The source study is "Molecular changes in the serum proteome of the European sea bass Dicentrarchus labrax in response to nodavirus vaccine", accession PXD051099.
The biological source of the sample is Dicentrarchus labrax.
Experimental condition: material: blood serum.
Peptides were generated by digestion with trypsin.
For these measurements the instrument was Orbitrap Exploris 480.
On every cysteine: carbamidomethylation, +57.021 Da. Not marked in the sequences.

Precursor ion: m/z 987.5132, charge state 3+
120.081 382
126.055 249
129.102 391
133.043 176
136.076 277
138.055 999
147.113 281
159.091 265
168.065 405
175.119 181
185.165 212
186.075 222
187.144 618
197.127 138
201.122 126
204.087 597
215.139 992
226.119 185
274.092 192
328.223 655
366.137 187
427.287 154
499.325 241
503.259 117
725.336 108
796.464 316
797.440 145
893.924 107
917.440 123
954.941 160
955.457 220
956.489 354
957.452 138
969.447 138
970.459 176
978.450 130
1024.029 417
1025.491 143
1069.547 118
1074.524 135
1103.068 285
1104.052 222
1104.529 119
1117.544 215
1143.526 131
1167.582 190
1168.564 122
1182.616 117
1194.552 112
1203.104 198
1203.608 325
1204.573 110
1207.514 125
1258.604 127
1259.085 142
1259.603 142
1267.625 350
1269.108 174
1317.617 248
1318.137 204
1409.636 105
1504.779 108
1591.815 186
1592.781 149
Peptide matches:
- TLLVEAEGTPQMVSHNALLCPAEGPVVK | 0.90
Modified residues: only the fixed ones; Chemical formula: C129H214N34O41S2; Calculated monoisotopic mass: 2959.5147 Da; Error: +1.0 ppm; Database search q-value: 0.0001; Protein's organism: Dicentrarchus labrax; Precursor neutral mass: 2959.518 Da; Order not fixed by the main ion series: T1-L2, G8-T9, P10-V13, S14-L19, P21-E23, G24-V27
Assignments: y1-H2O+ 129.102; C(cam) immonium 133.043; y1+ 147.113; a2+ 187.144; b2-H2O+ 197.127; b2+ 215.139; b3+ 328.223; b4+ 427.287; y5+ 499.325; y8+ 796.464; y9+ 956.489; y19++ 1024.029; b20-NH3++ 1074.524; y21++ 1103.068; y22++ 1167.582; y23++ 1203.104; y23++ M+1 1203.608; y24++ 1267.625; y15+ 1591.815